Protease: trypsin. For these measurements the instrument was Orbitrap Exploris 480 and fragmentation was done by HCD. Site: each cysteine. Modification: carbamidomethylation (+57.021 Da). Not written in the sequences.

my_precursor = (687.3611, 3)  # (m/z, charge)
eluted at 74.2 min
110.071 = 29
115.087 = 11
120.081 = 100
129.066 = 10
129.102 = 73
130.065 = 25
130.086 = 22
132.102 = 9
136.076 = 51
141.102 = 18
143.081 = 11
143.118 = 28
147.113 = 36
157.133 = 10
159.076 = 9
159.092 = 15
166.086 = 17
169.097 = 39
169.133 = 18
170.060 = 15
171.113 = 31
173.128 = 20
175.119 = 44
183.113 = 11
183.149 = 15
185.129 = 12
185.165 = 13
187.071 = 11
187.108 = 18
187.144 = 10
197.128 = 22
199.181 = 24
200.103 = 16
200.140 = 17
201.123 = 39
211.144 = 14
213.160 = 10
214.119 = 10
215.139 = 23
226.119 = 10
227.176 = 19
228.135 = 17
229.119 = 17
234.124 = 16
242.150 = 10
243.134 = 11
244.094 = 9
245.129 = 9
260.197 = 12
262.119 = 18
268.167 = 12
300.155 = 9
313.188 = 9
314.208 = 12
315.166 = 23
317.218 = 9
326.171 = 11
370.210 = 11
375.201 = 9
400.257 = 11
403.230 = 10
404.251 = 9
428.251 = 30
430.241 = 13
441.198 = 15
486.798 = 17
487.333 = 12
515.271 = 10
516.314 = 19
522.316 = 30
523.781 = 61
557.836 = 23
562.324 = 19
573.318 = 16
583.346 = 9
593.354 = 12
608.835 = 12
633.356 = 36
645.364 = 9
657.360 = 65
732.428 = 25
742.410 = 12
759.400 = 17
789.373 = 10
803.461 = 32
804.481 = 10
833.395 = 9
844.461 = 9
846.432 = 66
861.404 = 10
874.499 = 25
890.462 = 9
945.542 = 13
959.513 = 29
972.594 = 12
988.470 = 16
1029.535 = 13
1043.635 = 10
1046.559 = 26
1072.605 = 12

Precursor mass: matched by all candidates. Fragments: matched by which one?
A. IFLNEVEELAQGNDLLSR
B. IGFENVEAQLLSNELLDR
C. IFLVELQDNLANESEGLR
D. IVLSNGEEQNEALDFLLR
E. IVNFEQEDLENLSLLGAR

IGFENVEAQLLSNELLDR, choice B. Ion matches (b and y): 1 for A, 10 for B, 1 for C, 2 for D and 2 for E.

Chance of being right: 99%
Ion assignments: {"120.081": "F immonium", "143.118": "a2", "171.113": "b2", "175.119": "y1", "403.230": "y3", "516.314": "y4", "759.400": "y6", "789.373": "b7", "846.432": "y7", "959.513": "y8", "988.470": "b9", "1072.605": "y9"}
Apparently also in the isolation window: NFLKVSILGAAAAAVASASAVK (3+), giving y1 147.113, b2 262.119, y3 317.218, b3 375.201, y4 404.251, y6 562.324, y7 633.356, y8 732.428, y9 803.461, y10 874.499, y11 945.542, b9 972.594